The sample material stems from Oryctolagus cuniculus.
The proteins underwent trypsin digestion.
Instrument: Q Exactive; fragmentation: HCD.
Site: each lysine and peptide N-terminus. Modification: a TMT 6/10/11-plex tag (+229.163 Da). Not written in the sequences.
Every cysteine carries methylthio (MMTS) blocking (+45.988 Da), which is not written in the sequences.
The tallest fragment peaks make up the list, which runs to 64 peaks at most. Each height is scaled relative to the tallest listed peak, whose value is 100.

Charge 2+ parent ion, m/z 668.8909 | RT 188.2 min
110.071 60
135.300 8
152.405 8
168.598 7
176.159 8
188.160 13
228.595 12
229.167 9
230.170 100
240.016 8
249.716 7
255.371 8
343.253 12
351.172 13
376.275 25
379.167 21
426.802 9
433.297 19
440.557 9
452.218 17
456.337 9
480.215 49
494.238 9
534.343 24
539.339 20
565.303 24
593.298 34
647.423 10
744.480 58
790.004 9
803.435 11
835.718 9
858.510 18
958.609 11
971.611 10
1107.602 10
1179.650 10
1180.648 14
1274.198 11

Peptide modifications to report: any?
None to report.

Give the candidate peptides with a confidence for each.
CTLPLTGK
Estimated confidence: 99%

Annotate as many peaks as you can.
whole tag = 230.170 | y5 = 744.480 | b2 = 480.215 | b3 = 593.298 | y1 = 376.275 | a3 = 565.303 | y3 = 534.343 | b1 = 379.167 | y2 = 433.297 | a2 = 452.218 | a1 = 351.172 | b5 = 803.435 | y7 = 958.609 | y4 = 647.423

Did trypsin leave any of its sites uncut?
There are none.

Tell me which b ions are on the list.
b1, b2, b3 and b5.

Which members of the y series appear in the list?
y1, y2, y3, y4, y5 and y7.

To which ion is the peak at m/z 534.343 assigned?
The signal at m/z 534.343 is annotated y3: the last 3 residues (TGK), charge 1+.